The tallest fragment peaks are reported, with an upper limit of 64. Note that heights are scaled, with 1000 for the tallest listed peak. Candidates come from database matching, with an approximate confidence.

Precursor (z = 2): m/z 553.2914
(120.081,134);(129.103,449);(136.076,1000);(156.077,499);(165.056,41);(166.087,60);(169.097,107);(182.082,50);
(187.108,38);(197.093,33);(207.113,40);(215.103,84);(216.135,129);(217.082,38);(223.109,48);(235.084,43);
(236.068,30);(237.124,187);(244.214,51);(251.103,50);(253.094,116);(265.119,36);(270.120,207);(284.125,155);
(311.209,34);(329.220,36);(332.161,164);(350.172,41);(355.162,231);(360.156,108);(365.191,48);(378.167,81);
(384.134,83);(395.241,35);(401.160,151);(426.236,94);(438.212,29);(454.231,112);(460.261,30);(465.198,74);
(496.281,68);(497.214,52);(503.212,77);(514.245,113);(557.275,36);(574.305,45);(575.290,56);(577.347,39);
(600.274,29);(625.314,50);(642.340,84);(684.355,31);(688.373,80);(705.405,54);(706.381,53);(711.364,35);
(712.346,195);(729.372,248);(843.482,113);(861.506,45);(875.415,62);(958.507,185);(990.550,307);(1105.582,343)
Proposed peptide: DERQAIRAF - strong
PTMs: none; Molecular formula: C47H76N16O15; Protein match: NACHT, LRR and PYD domains-containing protein 1 (NLRP1, Q9C000); Residues whose order the peaks leave open: I6-R7
Marked peaks:
120.081  imm F
166.087  y1
217.082  a2
237.124  y2
265.119  b4^2
577.347  y5
600.274  b5
688.373  y6-NH3
705.405  y6
861.506  y7
990.550  y8
1105.582  parent

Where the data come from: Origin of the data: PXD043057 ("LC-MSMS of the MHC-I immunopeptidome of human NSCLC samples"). Source species: Homo sapiens. Recorded for this sample: material: lung tumor tissue; clinical group: non-small cell lung carcinoma; extract: MHC class I immunoprecipitation (W6/32), eluted peptides. The peptides were not produced by a protease digestion step. The experiment used orbitrap as its mass spectrometer.